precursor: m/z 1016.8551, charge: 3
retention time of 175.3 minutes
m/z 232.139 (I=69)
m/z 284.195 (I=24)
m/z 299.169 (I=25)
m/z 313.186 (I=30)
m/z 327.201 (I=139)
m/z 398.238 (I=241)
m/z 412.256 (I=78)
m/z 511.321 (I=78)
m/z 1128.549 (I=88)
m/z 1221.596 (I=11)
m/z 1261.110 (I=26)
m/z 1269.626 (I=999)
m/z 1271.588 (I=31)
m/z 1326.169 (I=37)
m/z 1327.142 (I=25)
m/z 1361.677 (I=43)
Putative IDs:
  VVQALPGQPLSAALEADC(+57.02)DRQLIQQDGR	about even
Annotated peaks:
m/z 232.139 (I=69) [y2]
m/z 284.195 (I=24) [n/a]
m/z 299.169 (I=25) [int(VQA)]
m/z 313.186 (I=30) [int(QAL)]
m/z 327.201 (I=139) [b3]
m/z 398.238 (I=241) [b4]
m/z 412.256 (I=78) [int(VQAL)]
m/z 511.321 (I=78) [b5]
m/z 1128.549 (I=88) [y20(2+)]
m/z 1221.596 (I=11) [n/a]
m/z 1261.110 (I=26) [y23-NH3(2+)]
m/z 1269.626 (I=999) [y23(2+)]
m/z 1271.588 (I=31) [n/a]
m/z 1326.169 (I=37) [y24(2+)]
m/z 1327.142 (I=25) [n/a]
m/z 1361.677 (I=43) [y25(2+)]

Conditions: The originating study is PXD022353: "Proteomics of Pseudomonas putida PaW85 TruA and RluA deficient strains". Sample: Pseudomonas putida KT2440. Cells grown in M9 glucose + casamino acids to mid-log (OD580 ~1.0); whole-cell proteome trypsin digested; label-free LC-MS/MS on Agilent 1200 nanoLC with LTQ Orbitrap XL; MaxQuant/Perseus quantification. The sample: strain: PaW85 (KT2440 isogenic); material: whole cells; genotype: truA deletion; medium: M9 glucose + casamino acids; time: mid-log phase. The proteins were cleaved with trypsin. The instrument used was LTQ Orbitrap XL.